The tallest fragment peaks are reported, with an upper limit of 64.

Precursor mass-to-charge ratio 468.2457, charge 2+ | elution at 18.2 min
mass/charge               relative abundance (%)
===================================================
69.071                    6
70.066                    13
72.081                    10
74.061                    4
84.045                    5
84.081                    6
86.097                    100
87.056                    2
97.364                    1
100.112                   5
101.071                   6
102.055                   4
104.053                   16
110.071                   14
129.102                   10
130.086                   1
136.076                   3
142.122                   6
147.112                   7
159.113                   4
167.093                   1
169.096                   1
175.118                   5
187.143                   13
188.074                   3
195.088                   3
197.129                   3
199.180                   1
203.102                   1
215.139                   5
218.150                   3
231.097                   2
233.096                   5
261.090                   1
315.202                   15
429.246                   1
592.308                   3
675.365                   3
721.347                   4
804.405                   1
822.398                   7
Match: ITEYNPAK
Probability: 99%
Formula: C42H66N10O14
Monoisotopic mass: 934.4760 Da
Share of listed intensity explained: 70%
Bonds covered: 7 of 7
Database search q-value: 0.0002
Order not shown by the fragments: none
Fragment ions: 86.097 imm. L/I, 315.202 y3+, 70.066 imm. P, 187.143 a2+, 129.102 y1-H2O+, 822.398 y7+, 147.112 y1+, 84.081 imm. K-NH3, 84.045 imm. E-H2O, 215.139 b2+, 74.061 imm. T, 721.347 y6+, 102.055 imm. E, 136.076 imm. Y, 197.129 b2-H2O+, 592.308 y5+, 218.150 y2+, 231.097 int(TE), 87.056 imm. N, 429.246 y4+, 203.102 int(TE-CO), 130.086 y1-NH3+, 169.096 int(PA)

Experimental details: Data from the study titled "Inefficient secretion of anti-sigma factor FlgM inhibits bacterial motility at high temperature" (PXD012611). This one is from Escherichia coli. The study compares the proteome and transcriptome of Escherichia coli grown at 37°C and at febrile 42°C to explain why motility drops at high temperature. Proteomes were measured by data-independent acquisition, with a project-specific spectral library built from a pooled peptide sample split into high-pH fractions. Sample details: run type: fraction series; material: cells; pool: peptides of all growth temperatures (37°C and 42°C); extract: high pH reversed-phase peptide fraction. The protein sample was treated with trypsin for digestion. MS used: Q Exactive.